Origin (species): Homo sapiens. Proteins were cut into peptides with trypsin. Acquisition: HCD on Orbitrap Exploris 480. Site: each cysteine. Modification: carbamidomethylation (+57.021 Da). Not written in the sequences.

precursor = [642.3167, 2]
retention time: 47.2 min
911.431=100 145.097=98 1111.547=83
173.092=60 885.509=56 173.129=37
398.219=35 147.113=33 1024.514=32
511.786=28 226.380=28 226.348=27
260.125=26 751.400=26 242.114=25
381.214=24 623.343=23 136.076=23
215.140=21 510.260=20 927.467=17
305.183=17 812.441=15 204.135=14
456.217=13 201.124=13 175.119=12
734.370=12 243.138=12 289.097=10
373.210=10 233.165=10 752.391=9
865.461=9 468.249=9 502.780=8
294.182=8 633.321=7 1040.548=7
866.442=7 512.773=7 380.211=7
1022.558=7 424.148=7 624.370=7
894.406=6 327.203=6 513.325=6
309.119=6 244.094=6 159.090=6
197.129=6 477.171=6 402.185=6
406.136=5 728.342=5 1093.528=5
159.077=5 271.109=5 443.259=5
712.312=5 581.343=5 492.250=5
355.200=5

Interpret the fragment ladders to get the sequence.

Taking the precursor at m/z 642.3167 with its charge of 2+, we get a neutral mass of 1282.619 Da.

From a start of water plus a proton (19.018), the y ions read from the C-terminal end:
y1 147.113: +128.095 = K
y2 294.182: +147.069 = F
y3 381.214: +87.032 = S
y4 510.260: +129.046 = E
y5 623.343: +113.083 = L/I
y6 751.400: +128.057 = Q
y7 911.431: +160.031 = C(+57.02)
y8 1024.514: +113.083 = L/I
y9 1111.547: +87.033 = S
From the last y ion to the whole peptide (MH+): 172.08 = tentatively A + T, order unknown

Stepping through the b ions from the N-terminus, beginning from a proton (1.007):
b2 173.092: +172.085 = tentatively A + T, order unknown
b3 260.125: +87.033 = S
b4 373.210: +113.085 = L/I

What the steps support is {172.085}SLCQLESFK; they leave the rest open. Mass does not tell L from I, so L stands for either.

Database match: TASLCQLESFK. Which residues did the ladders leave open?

- TA: calculated 172.085, observed 172.085
Whole peptide: calculated 1282.623 Da, measured 1282.619.

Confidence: very high
Peak assignments:
ion	m/z
a2	145.10
y1	147.11
int(AS)	159.08
b2	173.09
int(SL-CO)	173.13
int(SL)	201.12
b3-H2O	242.11
b3	260.13
int(CQ)	289.10
y2	294.18
b4-H2O	355.20
b4	373.21
y3	381.21
y7^2+	456.22
y4-H2O	492.25
y4	510.26
y5	623.34
y6-NH3	734.37
y6	751.40
y7-NH3	894.41
y7	911.43
y8	1024.51
y9-H2O	1093.53
y9	1111.55